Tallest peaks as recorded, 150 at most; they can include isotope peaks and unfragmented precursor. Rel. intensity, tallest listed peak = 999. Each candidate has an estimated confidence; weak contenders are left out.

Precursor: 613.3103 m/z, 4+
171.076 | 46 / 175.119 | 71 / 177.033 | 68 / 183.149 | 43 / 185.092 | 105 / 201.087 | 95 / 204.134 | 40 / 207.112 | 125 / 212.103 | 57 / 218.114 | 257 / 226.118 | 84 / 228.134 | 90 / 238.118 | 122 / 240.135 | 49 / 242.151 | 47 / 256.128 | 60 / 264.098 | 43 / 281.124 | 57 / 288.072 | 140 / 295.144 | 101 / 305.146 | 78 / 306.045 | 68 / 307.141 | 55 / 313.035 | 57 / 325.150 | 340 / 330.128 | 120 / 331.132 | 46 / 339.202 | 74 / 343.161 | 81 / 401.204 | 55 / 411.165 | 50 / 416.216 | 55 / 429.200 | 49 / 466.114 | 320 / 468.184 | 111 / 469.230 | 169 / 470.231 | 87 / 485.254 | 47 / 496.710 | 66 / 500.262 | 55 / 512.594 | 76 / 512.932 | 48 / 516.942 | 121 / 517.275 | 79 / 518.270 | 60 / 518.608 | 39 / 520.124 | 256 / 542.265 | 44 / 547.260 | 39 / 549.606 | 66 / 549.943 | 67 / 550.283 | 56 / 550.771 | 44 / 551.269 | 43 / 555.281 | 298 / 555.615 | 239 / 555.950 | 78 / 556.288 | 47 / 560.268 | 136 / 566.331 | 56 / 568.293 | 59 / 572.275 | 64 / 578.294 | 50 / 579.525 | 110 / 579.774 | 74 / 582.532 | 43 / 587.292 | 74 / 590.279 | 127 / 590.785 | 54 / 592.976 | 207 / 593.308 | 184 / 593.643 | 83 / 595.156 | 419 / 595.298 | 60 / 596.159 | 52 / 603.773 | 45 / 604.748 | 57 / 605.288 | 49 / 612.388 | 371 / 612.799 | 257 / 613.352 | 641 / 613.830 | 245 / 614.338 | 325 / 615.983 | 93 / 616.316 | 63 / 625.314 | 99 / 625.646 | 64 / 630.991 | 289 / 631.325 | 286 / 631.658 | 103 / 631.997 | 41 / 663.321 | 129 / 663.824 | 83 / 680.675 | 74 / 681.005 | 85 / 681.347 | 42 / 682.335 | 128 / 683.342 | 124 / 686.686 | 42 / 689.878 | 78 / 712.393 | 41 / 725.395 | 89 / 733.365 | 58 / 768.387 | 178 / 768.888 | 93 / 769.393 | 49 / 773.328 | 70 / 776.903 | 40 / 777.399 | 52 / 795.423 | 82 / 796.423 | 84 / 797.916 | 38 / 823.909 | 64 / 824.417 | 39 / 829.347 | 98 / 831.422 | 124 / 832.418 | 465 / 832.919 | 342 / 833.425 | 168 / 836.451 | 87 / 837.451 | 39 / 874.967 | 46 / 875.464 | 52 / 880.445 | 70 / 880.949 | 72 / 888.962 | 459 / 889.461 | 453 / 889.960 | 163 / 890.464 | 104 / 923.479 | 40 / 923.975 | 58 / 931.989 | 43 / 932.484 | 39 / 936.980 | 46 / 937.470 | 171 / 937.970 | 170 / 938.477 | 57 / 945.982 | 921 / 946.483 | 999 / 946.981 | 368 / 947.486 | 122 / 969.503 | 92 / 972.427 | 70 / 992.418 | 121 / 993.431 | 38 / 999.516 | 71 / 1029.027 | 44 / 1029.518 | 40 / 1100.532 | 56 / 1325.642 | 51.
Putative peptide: GSEH(cam)PHAAQKPQPLQLNPSASAQ (0.40); alternatively GSE(cam)HPHAAQKPQPLQLNPSASAQ (0.10); alternatively GSEHPH(cam)AAQKPQPLQLNPSASAQ (0.10); alternatively (cam)-GSEHPHAAQKPQPLQLNPSASAQ (0.05)
Neutral mass: 2449.212 Da
Fragment ions for the first candidate:
- 218.114: y2
- 305.146: y3
- 560.268: y6
- 874.967: y17++
- 468.184: b4
- 773.328: b7
- 972.427: b9
- 1100.532: b10
- 550.771: b10++
- 1325.642: b12
- 663.321: b12++
- 768.387: b14++
- 512.594: b14+++
- 832.418: b15++
- 555.281: b15+++
- 888.962: b16++
- 592.976: b16+++
- 945.982: b17++
- 630.991: b17+++
- 201.087: y2-NH3
- 795.423: y15-NH3++
- 823.909: b15-NH3++
- 880.445: b16-NH3++
- 936.980: b17-H2O++
- 937.470: b17-NH3++
- 1029.027: b19-H2O++
- 185.092: internal PS
- 212.103: internal NP
- 226.118: internal PQ
- 228.134: internal LN
- 238.118: internal PSA-H2O
- 242.151: internal LQ
- 256.128: internal PSA
- 339.202: internal QPL
- 343.161: internal PSAS
- 411.165: internal SEH(cam)
- 429.200: internal H(cam)PH
- 566.331: internal PLQLN
- 512.932: b14+++ M+1
- 551.269: b10++ M+1
- 555.615: b15+++ M+1
- 555.950: b15+++ M+2
- 556.288: b15+++ M+3
- 593.308: b16+++ M+1
- 593.643: b16+++ M+2
- 631.325: b17+++ M+1
- 631.658: b17+++ M+2
- 631.997: b17+++ M+3
- 663.824: b12++ M+1
- 768.888: b14++ M+1
- 769.393: b14++ M+2
- 824.417: b15-NH3++ M+1
- 832.919: b15++ M+1
- 833.425: b15++ M+2
- 875.464: y17++ M+1
- 880.949: b16-NH3++ M+1
- 889.461: b16++ M+1
- 889.960: b16++ M+2
- 890.464: b16++ M+3
- 937.970: b17-NH3++ M+1
- 938.477: b17-NH3++ M+2
- 946.483: b17++ M+1
- 946.981: b17++ M+2
- 947.486: b17++ M+3

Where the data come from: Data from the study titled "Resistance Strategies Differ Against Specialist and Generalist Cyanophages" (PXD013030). Conditions of this sample: organism: Synechococcus; treatment: cyanophage infection. The protein sample was treated with trypsin for digestion. The instrument in this experiment was Q Exactive; ions were fragmented by HCD.